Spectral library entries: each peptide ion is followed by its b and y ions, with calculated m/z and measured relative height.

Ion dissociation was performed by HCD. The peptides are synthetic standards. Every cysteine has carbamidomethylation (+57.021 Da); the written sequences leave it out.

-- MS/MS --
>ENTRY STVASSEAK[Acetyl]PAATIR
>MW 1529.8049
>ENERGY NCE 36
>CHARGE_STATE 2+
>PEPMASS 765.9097
peak_mz;rel. int.;label
175.119;13;y1
189.087;14;b2
288.155;13;b3
288.203;3;y2
359.193;7;b4
389.251;8;y3
460.288;5;y4
531.325;3;y5
628.378;100;y6
798.483;26;y7
869.520;46;y8
998.563;23;y9
1085.595;36;y10
1172.627;50;y11
1243.664;30;y12
1342.733;3;y13

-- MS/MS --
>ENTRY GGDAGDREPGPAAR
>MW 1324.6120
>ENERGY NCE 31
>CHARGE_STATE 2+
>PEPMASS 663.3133
peak_mz;rel. int.;label
175.119;12;y1
230.077;4;b3
246.156;1;y2
301.114;2;b4
414.246;2;y4
427.236;38;y8^2+
471.267;1;y5
505.220;1;b11^2+
513.260;2;y10^2+
540.739;3;b12^2+
548.778;100;y11^2+
568.320;34;y6
576.257;2;b13^2+
606.292;4;y12^2+
629.264;4;b7
697.363;6;y7
758.306;17;b8
912.381;5;b10
1080.470;3;b12
1151.508;7;b13

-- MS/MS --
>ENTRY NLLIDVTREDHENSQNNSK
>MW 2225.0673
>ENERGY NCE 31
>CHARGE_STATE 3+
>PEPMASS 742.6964
peak_mz;rel. int.;label
147.113;12;y1
228.134;100;b2
234.145;11;y2
341.218;63;b3
348.188;8;y3
454.302;3;b4
462.231;12;y4
529.237;8;y9^2+
586.750;4;y10^2+
590.289;3;y5
653.841;3;b11^2+
677.321;12;y6
718.362;4;b12^2+
729.322;4;y12^2+
779.846;11;y13^2+
791.364;18;y7
829.380;39;y14^2+
886.893;63;y15^2+
920.407;12;y8
939.951;4;b16^2+
943.435;92;y16^2+
999.977;78;y17^2+
1056.519;4;y18^2+
1057.466;17;y9
1169.616;5;b10
1301.535;3;y11

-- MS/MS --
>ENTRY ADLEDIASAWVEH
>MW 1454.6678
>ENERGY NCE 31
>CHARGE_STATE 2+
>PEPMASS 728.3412
peak_mz;rel. int.;label
156.077;75;y1
187.071;13;b2
285.119;43;y2
300.155;53;b3
384.188;34;y3
429.198;23;b4
544.225;39;b5
570.267;34;y4
641.304;24;y5
657.309;12;b6
728.336;67;y6
799.373;100;y7
912.457;32;y8
1027.484;54;y9
1156.527;26;y10

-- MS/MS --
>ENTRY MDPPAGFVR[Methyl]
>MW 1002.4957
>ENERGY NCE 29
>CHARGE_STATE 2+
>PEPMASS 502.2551
peak_mz;rel. int.;label
189.135;1;y1
247.075;5;b2
330.695;20;y6^2+
379.221;100;y7^2+
492.293;3;y4
563.330;5;y5
660.383;24;y6
757.436;15;y7
872.462;1;y8

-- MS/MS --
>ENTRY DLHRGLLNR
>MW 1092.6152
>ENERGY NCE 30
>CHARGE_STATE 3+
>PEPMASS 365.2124
peak_mz;rel. int.;label
175.119;9;y1
261.643;2;b4^2+
290.154;2;b5^2+
346.696;1;b6^2+
364.730;18;y6^2+
402.246;12;y3
403.238;4;b7^2+
433.259;100;y7^2+
489.801;6;y8^2+
515.330;4;y4
572.352;10;y5
692.384;3;b6

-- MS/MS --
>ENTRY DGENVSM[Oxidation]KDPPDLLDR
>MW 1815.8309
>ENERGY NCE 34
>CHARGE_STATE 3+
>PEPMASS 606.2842
peak_mz;rel. int.;label
173.056;13;b2
175.119;23;y1
290.146;4;y2
302.098;9;b3
364.701;12;y6^2+
403.230;7;y3
413.227;38;y7^2+
416.141;8;b4
496.703;2;b9^2+
515.210;5;b5
516.314;30;y4
534.788;3;y9^2+
631.341;22;y5
651.822;6;y11^2+
728.394;60;y6
825.446;100;y7
940.473;6;y8
992.399;10;b9
1068.568;4;y9

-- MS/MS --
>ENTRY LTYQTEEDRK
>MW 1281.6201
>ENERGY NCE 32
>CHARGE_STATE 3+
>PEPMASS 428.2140
peak_mz;rel. int.;label
152.111;13;y2^2+
209.624;2;y3^2+
215.139;15;b2
303.214;23;y2
389.190;6;y6^2+
418.241;13;y3
453.220;13;y7^2+
534.751;21;y8^2+
547.283;25;y4
585.275;21;y9^2+
676.326;27;y5
777.374;100;y6
905.432;36;y7

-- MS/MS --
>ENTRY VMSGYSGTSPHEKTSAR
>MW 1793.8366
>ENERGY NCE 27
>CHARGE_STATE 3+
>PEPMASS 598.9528
peak_mz;rel. int.;label
231.116;11;b2
318.148;2;b3
463.246;2;y8^2+
506.762;2;y9^2+
585.797;7;y11^2+
629.313;20;y12^2+
710.844;7;y13^2+
739.355;15;y14^2+
782.871;100;y15^2+
848.391;12;y16^2+
925.485;2;y8

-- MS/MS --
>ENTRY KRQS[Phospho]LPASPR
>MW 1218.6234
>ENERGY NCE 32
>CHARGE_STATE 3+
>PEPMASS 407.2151
peak_mz;rel. int.;label
175.119;7;y1
207.135;1;b3^2+
264.150;38;y5^2+
272.172;7;y2
285.203;3;b2
359.204;22;y3
413.262;4;b3
430.241;46;y4
527.294;100;y5
546.271;1;y9^2+
640.378;3;y6

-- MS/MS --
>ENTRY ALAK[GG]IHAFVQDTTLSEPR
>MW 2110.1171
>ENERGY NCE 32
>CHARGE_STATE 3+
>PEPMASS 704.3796
peak_mz;rel. int.;label
175.119;13;y1
185.128;60;b2
256.166;10;b3
272.172;100;y2
374.727;4;b6^2+
401.214;9;y3
488.246;75;y4
498.303;8;b4
533.314;4;b9^2+
597.343;3;b10^2+
601.330;70;y5
611.388;8;b5
702.378;78;y6
705.380;4;b12^2+
748.446;10;b6
750.876;22;y13^2+
803.426;76;y7
807.418;13;y14^2+
819.484;13;b7
918.453;90;y8
928.487;21;y15^2+
964.005;75;y16^2+
966.552;29;b8
1020.547;4;y17^2+
1046.511;61;y9
1065.620;31;b9
1145.580;24;y10
1193.679;8;b10
1292.648;26;y11
1363.685;24;y12
1500.744;10;y13

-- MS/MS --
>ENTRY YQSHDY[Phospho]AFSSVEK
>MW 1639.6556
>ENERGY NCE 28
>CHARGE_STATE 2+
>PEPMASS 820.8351
peak_mz;rel. int.;label
147.113;30;y1
276.155;40;y2
292.129;28;b2
375.224;13;y3
379.161;7;b3
462.256;15;y4
516.220;10;b4
546.695;3;b8^2+
549.288;20;y5
590.211;2;b9^2+
631.247;11;b5
631.758;36;y10^2+
633.727;2;b10^2+
675.274;100;y11^2+
696.356;10;y6
739.303;5;y12^2+
767.393;11;y7
874.277;9;b6
945.314;17;b7
1010.423;11;y8
1092.382;18;b8
1125.450;28;y9
1179.414;8;b9
1262.509;13;y10
1266.446;5;b10
1349.541;32;y11
1365.515;5;b11
1494.557;14;b12

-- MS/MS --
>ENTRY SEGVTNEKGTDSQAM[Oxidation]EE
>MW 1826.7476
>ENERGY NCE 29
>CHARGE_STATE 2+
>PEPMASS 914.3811
peak_mz;rel. int.;label
148.060;4;y1
217.082;4;b2
274.103;14;b3
277.103;19;y2
373.172;8;b4
424.138;100;y3
474.219;32;b5
495.176;38;y4
623.234;7;y5
667.297;10;b13^2+
702.815;23;b14^2+
710.266;11;y6
717.305;10;b7
776.333;14;b15^2+
840.854;10;b16^2+
1003.469;8;b10
1111.457;5;y10
1118.496;25;b11
1205.528;14;b12
1333.587;29;b13
1354.543;47;y12
1404.624;26;b14